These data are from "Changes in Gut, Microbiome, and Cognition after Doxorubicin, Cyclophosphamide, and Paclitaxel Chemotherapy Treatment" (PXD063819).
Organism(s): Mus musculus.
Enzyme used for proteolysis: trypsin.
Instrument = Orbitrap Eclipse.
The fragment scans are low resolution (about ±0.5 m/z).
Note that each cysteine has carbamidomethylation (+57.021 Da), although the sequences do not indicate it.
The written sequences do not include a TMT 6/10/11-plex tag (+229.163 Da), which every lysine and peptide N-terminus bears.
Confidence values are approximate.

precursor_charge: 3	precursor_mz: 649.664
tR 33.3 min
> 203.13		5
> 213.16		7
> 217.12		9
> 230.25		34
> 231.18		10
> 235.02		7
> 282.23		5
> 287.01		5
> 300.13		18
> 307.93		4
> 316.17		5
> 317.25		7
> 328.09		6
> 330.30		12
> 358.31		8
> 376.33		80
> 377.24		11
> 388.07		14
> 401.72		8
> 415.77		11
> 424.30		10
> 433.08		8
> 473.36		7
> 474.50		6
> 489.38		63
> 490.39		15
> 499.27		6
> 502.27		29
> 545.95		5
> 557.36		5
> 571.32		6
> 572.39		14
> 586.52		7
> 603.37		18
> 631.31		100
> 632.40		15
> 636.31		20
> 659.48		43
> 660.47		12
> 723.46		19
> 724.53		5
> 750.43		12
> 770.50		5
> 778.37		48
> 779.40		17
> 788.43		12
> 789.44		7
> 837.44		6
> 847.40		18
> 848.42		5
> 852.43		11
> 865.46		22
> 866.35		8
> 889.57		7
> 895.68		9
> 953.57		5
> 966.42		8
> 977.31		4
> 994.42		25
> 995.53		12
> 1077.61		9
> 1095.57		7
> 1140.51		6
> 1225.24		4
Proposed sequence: SANEFSETESM(ox)LK 0.99
Molecular formula: C77[13C]8H137N17[15N]2O30S; Monoisotopic mass: 1945.9709 Da; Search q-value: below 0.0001; Source protein: Leukotriene A-4 hydrolase (Lta4h, P24527); Protein's organism: Mus musculus; Residues the ladder does not order: A2-N3
Ion assignments: 317.25 b(1) | 358.31 y(1)-18 | 376.33 y(1) | 377.24 y(1) isotope | 424.30 b(6)-18^2+ | 489.38 y(2) | 490.39 y(2) isotope | 502.27 b(3) | 631.31 b(4) | 632.40 b(4) isotope | 636.31 y(3) | 723.46 y(4) | 724.53 y(4) isotope | 750.43 a(5) | 778.37 b(5) | 779.40 b(5) isotope | 847.40 b(6)-18 | 852.43 y(5) | 865.46 b(6) | 866.35 b(6) isotope | 953.57 y(6) | 994.42 b(7) | 995.53 b(7) isotope | 1095.57 b(8)